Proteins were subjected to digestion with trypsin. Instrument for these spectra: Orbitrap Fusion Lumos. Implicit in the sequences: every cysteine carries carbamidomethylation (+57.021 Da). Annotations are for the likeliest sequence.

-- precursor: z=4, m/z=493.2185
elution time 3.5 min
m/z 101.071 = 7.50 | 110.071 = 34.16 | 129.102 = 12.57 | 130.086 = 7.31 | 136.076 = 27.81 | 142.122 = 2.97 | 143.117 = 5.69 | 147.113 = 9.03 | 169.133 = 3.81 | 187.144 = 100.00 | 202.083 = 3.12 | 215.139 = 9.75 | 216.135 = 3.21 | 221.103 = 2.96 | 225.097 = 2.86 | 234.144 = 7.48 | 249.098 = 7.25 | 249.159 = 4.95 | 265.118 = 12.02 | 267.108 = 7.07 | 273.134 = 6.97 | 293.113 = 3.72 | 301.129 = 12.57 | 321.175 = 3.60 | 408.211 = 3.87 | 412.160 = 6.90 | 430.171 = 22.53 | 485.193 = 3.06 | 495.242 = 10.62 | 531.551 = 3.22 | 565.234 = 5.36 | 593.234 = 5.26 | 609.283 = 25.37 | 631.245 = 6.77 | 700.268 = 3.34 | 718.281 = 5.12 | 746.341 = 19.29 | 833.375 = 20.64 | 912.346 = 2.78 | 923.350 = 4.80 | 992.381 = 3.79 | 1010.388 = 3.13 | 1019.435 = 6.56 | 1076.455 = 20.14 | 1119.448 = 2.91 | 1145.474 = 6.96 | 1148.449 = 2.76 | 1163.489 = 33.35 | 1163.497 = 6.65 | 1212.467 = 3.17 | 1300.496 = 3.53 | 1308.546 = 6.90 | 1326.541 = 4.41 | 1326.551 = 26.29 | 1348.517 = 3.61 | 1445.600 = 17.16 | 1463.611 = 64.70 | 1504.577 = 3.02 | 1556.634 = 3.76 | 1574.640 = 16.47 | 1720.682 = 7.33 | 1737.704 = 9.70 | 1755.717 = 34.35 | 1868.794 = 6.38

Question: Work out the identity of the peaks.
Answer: 147.113 is y1 +K, 234.144 is y2 +S, 321.175 is y3 +S, 408.211 is y4 +S, 495.242 is y5 +S, 609.283 is y6 +N, 746.341 is y7 +H, 833.375 is y8 +S, 1019.435 is y10 +GE, 1076.455 is y11 +G, 1163.489 is y12 +S, 1326.551 is y13 +Y, 1463.611 is y14 +H, 531.551 is y15+++ +E, 1755.717 is y16 +Y, 1868.794 is y17 +L, 215.139 is b2 +TL, 129.102 is y1-H2O, 130.086 is y1-NH3, 216.135 is y2-H2O, 1145.474 is y12-H2O, 1308.546 is y13-H2O, 1445.600 is y14-H2O, 1574.640 is y15-H2O, 1737.704 is y16-H2O, 187.144 is a2, 202.083 is int(NS), 225.097 is int(SH), 249.098 is int(EH-H2O), 265.118 is int(YE-CO), 267.108 is int(EH), 273.134 is int(HY-CO), 293.113 is int(YE), 301.129 is int(HY), 412.160 is int(YEH-H2O), 430.171 is int(YEH), 593.234 is int(YEHY), 110.071 is imm(H), 136.076 is imm(Y)

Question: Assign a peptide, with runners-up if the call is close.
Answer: TLYEHYSGGESHNSSSSK (secure)

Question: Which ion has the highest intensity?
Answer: The ion at m/z 187.144 is a2, corresponding to the first 2 residues (TL), charge 1+, minus CO.

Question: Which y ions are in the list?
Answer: y1, y2, y3, y4, y5, y6, y7, y8, y10, y11, y12, y13, y14, y15, y16 and y17.

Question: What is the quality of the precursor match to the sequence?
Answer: With a calculated m/z of 493.2185, the error comes to 0.0 ppm.

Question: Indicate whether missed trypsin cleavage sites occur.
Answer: The peptide contains none.